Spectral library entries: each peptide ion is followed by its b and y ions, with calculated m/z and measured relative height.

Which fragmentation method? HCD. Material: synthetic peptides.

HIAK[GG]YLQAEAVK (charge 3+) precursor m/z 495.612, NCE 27
mz 147.113 intens 22 [y(1)]
mz 246.181 intens 6 [y(2)]
mz 251.150 intens 28 [b(2)]
mz 282.666 intens 6 [b(4)^2]
mz 317.218 intens 13 [y(3)]
mz 322.187 intens 10 [b(3)]
mz 323.182 intens 5 [y(6)^2]
mz 364.198 intens 15 [b(5)^2]
mz 379.724 intens 6 [y(7)^2]
mz 420.740 intens 24 [b(6)^2]
mz 446.261 intens 16 [y(4)]
mz 461.256 intens 2 [y(8)^2]
mz 484.769 intens 9 [b(7)^2]
mz 517.298 intens 72 [y(5)]
mz 520.288 intens 7 [b(8)^2]
mz 564.325 intens 14 [b(4)]
mz 582.325 intens 4 [y(9)^2]
mz 584.809 intens 5 [b(9)^2]
mz 617.843 intens 12 [y(10)^2]
mz 620.328 intens 8 [b(10)^2]
mz 645.357 intens 100 [y(6)]
mz 674.385 intens 4 [y(11)^2]
mz 727.389 intens 24 [b(5)]
mz 758.441 intens 40 [y(7)]
mz 840.473 intens 7 [b(6)]
mz 921.504 intens 17 [y(8)]

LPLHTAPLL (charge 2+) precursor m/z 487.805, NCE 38
mz 132.102 intens 100 [y(1)]
mz 211.144 intens 39 [b(2)]
mz 245.186 intens 16 [y(2)]
mz 281.671 intens 15 [b(5)^2]
mz 317.190 intens 11 [b(6)^2]
mz 324.228 intens 3 [b(3)]
mz 342.239 intens 15 [y(3)]
mz 365.716 intens 4 [b(7)^2]
mz 461.287 intens 22 [b(4)]
mz 562.335 intens 21 [b(5)]
mz 633.372 intens 94 [b(6)]
mz 730.425 intens 14 [b(7)]
mz 843.509 intens 10 [b(8)]

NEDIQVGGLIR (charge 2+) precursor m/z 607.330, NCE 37
mz 175.119 intens 27 [y(1)]
mz 244.093 intens 81 [b(2)]
mz 288.203 intens 7 [y(2)]
mz 359.120 intens 75 [b(3)]
mz 401.287 intens 2 [y(3)]
mz 458.309 intens 9 [y(4)]
mz 472.204 intens 7 [b(4)]
mz 515.330 intens 95 [y(5)]
mz 614.398 intens 78 [y(6)]
mz 742.457 intens 100 [y(7)]
mz 855.541 intens 44 [y(8)]
mz 970.568 intens 68 [y(9)]
mz 1099.611 intens 2 [y(10)]

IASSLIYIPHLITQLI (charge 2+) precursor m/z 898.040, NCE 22
mz 132.102 intens 7 [y(1)]
mz 185.128 intens 18 [b(2)]
mz 245.186 intens 32 [y(2)]
mz 272.160 intens 7 [b(3)]
mz 359.193 intens 32 [b(4)]
mz 373.245 intens 11 [y(3)]
mz 472.277 intens 86 [b(5)]
mz 474.292 intens 11 [y(4)]
mz 585.361 intens 43 [b(6)]
mz 700.460 intens 7 [y(6)]
mz 748.424 intens 39 [b(7)]
mz 775.951 intens 54 [b(14)^2]
mz 832.493 intens 39 [b(15)^2]
mz 837.519 intens 7 [y(7)]
mz 861.508 intens 25 [b(8)]
mz 934.572 intens 100 [y(8)]
mz 1047.656 intens 43 [y(9)]
mz 1095.620 intens 7 [b(10)]
mz 1208.704 intens 7 [b(11)]
mz 1210.719 intens 93 [y(10)]
mz 1321.788 intens 21 [b(12)]
mz 1323.803 intens 61 [y(11)]
mz 1422.836 intens 11 [b(13)]
mz 1436.888 intens 11 [y(12)]
mz 1550.894 intens 7 [b(14)]

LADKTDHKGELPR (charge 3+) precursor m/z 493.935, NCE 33
mz 175.119 intens 10 [y(1)]
mz 185.128 intens 23 [b(2)]
mz 272.172 intens 9 [y(2)]
mz 300.155 intens 5 [b(3)]
mz 350.211 intens 19 [y(6)^2]
mz 385.256 intens 14 [y(3)]
mz 391.196 intens 2 [b(7)^2]
mz 418.741 intens 61 [y(7)^2]
mz 455.243 intens 19 [b(8)^2]
mz 476.254 intens 11 [y(8)^2]
mz 483.754 intens 2 [b(9)^2]
mz 514.298 intens 7 [y(4)]
mz 526.778 intens 19 [y(9)^2]
mz 548.275 intens 3 [b(10)^2]
mz 571.320 intens 100 [y(5)]
mz 590.825 intens 36 [y(10)^2]
mz 644.325 intens 16 [b(6)]
mz 648.339 intens 68 [y(11)^2]
mz 683.857 intens 83 [y(12)^2]
mz 699.415 intens 24 [y(6)]
mz 781.384 intens 8 [b(7)]
mz 836.474 intens 15 [y(7)]
mz 951.501 intens 5 [y(8)]
mz 1052.548 intens 6 [y(9)]

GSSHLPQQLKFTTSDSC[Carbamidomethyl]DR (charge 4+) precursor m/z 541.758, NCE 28
mz 145.061 intens 3 [b(2)]
mz 175.119 intens 15 [y(1)]
mz 225.592 intens 5 [y(3)^2]
mz 269.108 intens 21 [y(4)^2]
mz 290.146 intens 28 [y(2)]
mz 326.621 intens 8 [y(5)^2]
mz 354.177 intens 20 [b(7)^2]
mz 369.152 intens 10 [b(4)]
mz 370.137 intens 7 [y(6)^2]
mz 418.206 intens 13 [b(8)^2]
mz 442.238 intens 4 [b(12)^3]
mz 450.177 intens 57 [y(3)]
mz 474.749 intens 7 [b(9)^2]
mz 482.236 intens 46 [b(5)]
mz 537.209 intens 100 [y(4)]
mz 538.796 intens 3 [b(10)^2]
mz 572.285 intens 2 [b(16)^3]
mz 579.289 intens 4 [b(6)]
mz 608.767 intens 7 [y(10)^2]
mz 612.330 intens 12 [b(11)^2]
mz 652.236 intens 79 [y(5)]
mz 662.854 intens 21 [b(12)^2]
mz 665.309 intens 10 [y(11)^2]
mz 707.347 intens 15 [b(7)]
mz 713.378 intens 14 [b(13)^2]
mz 729.338 intens 5 [y(12)^2]
mz 739.268 intens 49 [y(6)]
mz 756.894 intens 7 [b(14)^2]
mz 814.407 intens 14 [b(15)^2]
mz 835.406 intens 11 [b(8)]
mz 840.315 intens 4 [y(7)]
mz 941.363 intens 2 [y(8)]
mz 948.490 intens 20 [b(9)]
mz 1088.431 intens 2 [y(9)]

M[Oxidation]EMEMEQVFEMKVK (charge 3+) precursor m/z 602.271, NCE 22
mz 147.113 intens 25 [y(1)]
mz 277.085 intens 33 [b(2)]
mz 391.217 intens 25 [y(6)^2]
mz 408.126 intens 8 [b(3)]
mz 440.752 intens 8 [y(7)^2]
mz 537.168 intens 17 [b(4)]
mz 634.359 intens 25 [y(5)]
mz 634.823 intens 25 [y(10)^2]
mz 668.209 intens 17 [b(5)]
mz 699.344 intens 50 [y(11)^2]
mz 764.864 intens 100 [y(12)^2]
mz 781.428 intens 75 [y(6)]
mz 797.251 intens 17 [b(6)]
mz 829.385 intens 25 [y(13)^2]
mz 880.496 intens 17 [y(7)]
mz 925.310 intens 25 [b(7)]

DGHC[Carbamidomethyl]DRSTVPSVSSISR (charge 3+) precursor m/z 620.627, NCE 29
mz 175.119 intens 7 [y(1)]
mz 262.151 intens 1 [y(2)]
mz 310.115 intens 10 [b(3)]
mz 371.140 intens 2 [b(6)^2]
mz 375.235 intens 2 [y(3)]
mz 414.656 intens 3 [b(7)^2]
mz 416.730 intens 75 [y(8)^2]
mz 462.267 intens 9 [y(4)]
mz 465.180 intens 43 [b(8)^2]
mz 466.264 intens 2 [y(9)^2]
mz 470.145 intens 1 [b(4)]
mz 514.714 intens 44 [b(9)^2]
mz 549.299 intens 33 [y(5)]
mz 585.172 intens 2 [b(5)]
mz 606.757 intens 9 [b(11)^2]
mz 638.354 intens 4 [y(12)^2]
mz 648.367 intens 17 [y(6)]
mz 656.291 intens 3 [b(12)^2]
mz 695.868 intens 8 [y(13)^2]
mz 699.807 intens 2 [b(13)^2]
mz 735.400 intens 30 [y(7)]
mz 775.883 intens 28 [y(14)^2]
mz 832.452 intens 100 [y(8)]
mz 844.413 intens 3 [y(15)^2]
mz 929.353 intens 12 [b(8)]
mz 931.521 intens 2 [y(9)]
mz 1028.421 intens 38 [b(9)]
mz 1212.506 intens 2 [b(11)]

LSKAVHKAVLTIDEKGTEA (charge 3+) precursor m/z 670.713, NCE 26
mz 201.123 intens 9 [b(2)]
mz 219.098 intens 3 [y(2)]
mz 320.145 intens 2 [y(3)]
mz 329.218 intens 8 [b(3)]
mz 382.742 intens 23 [b(7)^2]
mz 400.255 intens 14 [b(4)]
mz 418.261 intens 32 [b(8)^2]
mz 431.711 intens 4 [y(8)^2]
mz 467.795 intens 71 [b(9)^2]
mz 482.235 intens 4 [y(9)^2]
mz 499.324 intens 10 [b(5)]
mz 505.262 intens 10 [y(5)]
mz 524.337 intens 100 [b(10)^2]
mz 538.777 intens 5 [y(10)^2]
mz 574.861 intens 57 [b(11)^2]
mz 631.403 intens 39 [b(12)^2]
mz 634.304 intens 22 [y(6)]
mz 636.383 intens 14 [b(6)]
mz 687.877 intens 11 [y(13)^2]
mz 688.917 intens 23 [b(13)^2]
mz 749.331 intens 54 [y(7)]
mz 753.438 intens 8 [b(14)^2]
mz 756.407 intens 18 [y(14)^2]
mz 764.478 intens 4 [b(7)]
mz 805.941 intens 12 [y(15)^2]
mz 817.485 intens 7 [b(15)^2]
mz 835.515 intens 5 [b(8)]
mz 841.460 intens 30 [y(16)^2]
mz 845.996 intens 4 [b(16)^2]
mz 862.415 intens 37 [y(8)]
mz 896.520 intens 10 [b(17)^2]
mz 905.507 intens 10 [y(17)^2]
mz 934.583 intens 11 [b(9)]
mz 949.023 intens 9 [y(18)^2]
mz 961.041 intens 8 [b(18)^2]
mz 963.463 intens 55 [y(9)]
mz 1047.667 intens 6 [b(10)]
mz 1076.547 intens 26 [y(10)]
mz 1148.715 intens 2 [b(11)]
mz 1175.615 intens 7 [y(11)]
mz 1246.652 intens 6 [y(12)]

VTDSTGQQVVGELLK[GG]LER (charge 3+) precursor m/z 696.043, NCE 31
mz 175.119 intens 22 [y(1)]
mz 201.123 intens 57 [b(2)]
mz 304.162 intens 24 [y(2)]
mz 316.150 intens 10 [b(3)]
mz 330.195 intens 2 [y(4)^2]
mz 386.737 intens 7 [y(5)^2]
mz 403.182 intens 6 [b(4)]
mz 417.246 intens 37 [y(3)]
mz 443.279 intens 10 [y(6)^2]
mz 504.230 intens 4 [b(5)]
mz 507.801 intens 3 [y(7)^2]
mz 536.311 intens 8 [y(8)^2]
mz 585.846 intens 11 [y(9)^2]
mz 635.380 intens 3 [y(10)^2]
mz 659.383 intens 51 [y(4)]
mz 689.310 intens 8 [b(7)]
mz 699.409 intens 4 [y(11)^2]
mz 763.438 intens 3 [y(12)^2]
mz 772.468 intens 46 [y(5)]
mz 791.949 intens 16 [y(13)^2]
mz 817.369 intens 27 [b(8)]
mz 842.473 intens 11 [y(14)^2]
mz 885.552 intens 27 [y(6)]
mz 885.989 intens 16 [y(15)^2]
mz 916.437 intens 15 [b(9)]
mz 943.503 intens 25 [y(16)^2]
mz 994.026 intens 15 [y(17)^2]
mz 1014.594 intens 15 [y(7)]
mz 1071.616 intens 100 [y(8)]
mz 1170.684 intens 65 [y(9)]
mz 1201.570 intens 4 [b(12)]
mz 1269.753 intens 19 [y(10)]
mz 1397.811 intens 7 [y(11)]

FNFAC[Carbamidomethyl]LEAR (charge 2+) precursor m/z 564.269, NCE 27
mz 175.119 intens 5 [y(1)]
mz 246.156 intens 14 [y(2)]
mz 262.119 intens 88 [b(2)]
mz 324.660 intens 5 [y(5)^2]
mz 360.179 intens 2 [y(6)^2]
mz 375.199 intens 14 [y(3)]
mz 409.187 intens 22 [b(3)]
mz 433.713 intens 11 [y(7)^2]
mz 480.224 intens 4 [b(4)]
mz 488.283 intens 22 [y(4)]
mz 490.735 intens 4 [y(8)^2]
mz 648.313 intens 86 [y(5)]
mz 719.350 intens 83 [y(6)]
mz 866.419 intens 100 [y(7)]
mz 980.462 intens 16 [y(8)]